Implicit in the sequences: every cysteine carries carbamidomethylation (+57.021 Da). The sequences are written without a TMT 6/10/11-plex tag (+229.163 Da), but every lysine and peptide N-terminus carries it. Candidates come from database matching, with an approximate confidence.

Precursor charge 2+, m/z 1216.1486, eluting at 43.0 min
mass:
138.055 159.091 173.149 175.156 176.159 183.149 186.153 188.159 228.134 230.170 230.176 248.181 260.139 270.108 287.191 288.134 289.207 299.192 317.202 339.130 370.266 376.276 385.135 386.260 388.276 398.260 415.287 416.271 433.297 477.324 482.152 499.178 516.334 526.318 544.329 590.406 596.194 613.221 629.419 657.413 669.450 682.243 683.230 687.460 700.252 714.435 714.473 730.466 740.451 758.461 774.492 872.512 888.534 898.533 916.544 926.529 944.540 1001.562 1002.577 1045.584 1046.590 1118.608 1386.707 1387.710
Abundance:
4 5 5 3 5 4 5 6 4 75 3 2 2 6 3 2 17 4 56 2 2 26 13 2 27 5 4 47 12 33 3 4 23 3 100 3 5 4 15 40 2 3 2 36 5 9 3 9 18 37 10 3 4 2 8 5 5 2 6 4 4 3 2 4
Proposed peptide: SVQLTWTPGDDNNSPITK (firm)
Theoretical neutral mass: 2430.2796 Da
Precursor error: +1.2 ppm
Share of listed intensity explained: 86%
Bonds covered: 14 of 17
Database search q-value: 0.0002
Observed mass: 2430.283 Da
Order not shown by the fragments: P8-D11
Ion assignments: 159.091 (imm. W), 228.134 (internal VQ), 230.170 (whole tag), 260.139 (internal TW-CO), 270.108 (internal PGD), 288.134 (internal TW), 289.207 (a1), 317.202 (b1), 376.276 (y1), 385.135 (internal PGDD), 388.276 (a2), 398.260 (b2-H2O), 416.271 (b2), 477.324 (y2), 499.178 (internal PGDDN), 516.334 (a3), 526.318 (b3-H2O), 544.329 (b3), 590.406 (y3), 613.221 (internal PGDDNN), 629.419 (a4), 657.413 (b4), 669.450 (y4-H2O), 687.460 (y4), 730.466 (a5), 740.451 (b5-H2O), 758.461 (b5), 774.492 (y5), 888.534 (y6), 916.544 (a6), 926.529 (b6-H2O), 944.540 (b6), 1002.577 (y7), 1045.584 (b7), 1046.590 (b7 13C), 1386.707 (y11), 1387.710 (y11 13C)

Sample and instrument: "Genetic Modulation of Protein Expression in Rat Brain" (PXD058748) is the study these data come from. Taxonomy: Rattus norvegicus. The sample: material: whole brain. Protein cleavage by trypsin. Spectra were recorded on Orbitrap Fusion using HCD fragmentation.